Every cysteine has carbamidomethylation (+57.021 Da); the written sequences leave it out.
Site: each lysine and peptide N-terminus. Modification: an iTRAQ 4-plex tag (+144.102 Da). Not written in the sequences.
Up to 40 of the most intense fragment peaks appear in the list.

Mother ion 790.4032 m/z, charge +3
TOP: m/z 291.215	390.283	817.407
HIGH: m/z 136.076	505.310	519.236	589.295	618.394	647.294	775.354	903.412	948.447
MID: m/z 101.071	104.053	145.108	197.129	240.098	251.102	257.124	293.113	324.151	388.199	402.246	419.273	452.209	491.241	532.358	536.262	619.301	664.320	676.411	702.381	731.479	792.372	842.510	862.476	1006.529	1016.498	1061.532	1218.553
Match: DQMQQQLSDYEQLLDVK
Confidence: high, 99%
Calculated mass: 2368.1824 Da; Precursor error: +2.3 ppm; Cleavages seen: 12 of 16; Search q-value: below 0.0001; Protein match: Lamin-B1 (Lmnb1, P14733); Precursor neutral mass: 2368.188 Da
Ion assignments: {"390.283": "y2", "291.215": "y1", "647.294": "b4", "903.412": "b6", "136.076": "Imm-Y", "519.236": "b3", "505.310": "y3", "618.394": "y4", "775.354": "b5", "388.199": "b2", "731.479": "y5", "1016.498": "b7", "1218.553": "b9", "491.241": "a3", "293.113": "int(YE)", "145.108": "intact tag", "257.124": "int(QQ)", "101.071": "Imm-Q", "842.510": "y6-NH3", "104.053": "Imm-M", "619.301": "a4"}

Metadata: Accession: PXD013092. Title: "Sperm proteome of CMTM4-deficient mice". Material from Mus musculus was analysed. The sample: material: sperm; itraq mix: Cmtm4 knockout and wild type. Digestion: trypsin. Which instrument? Q Exactive.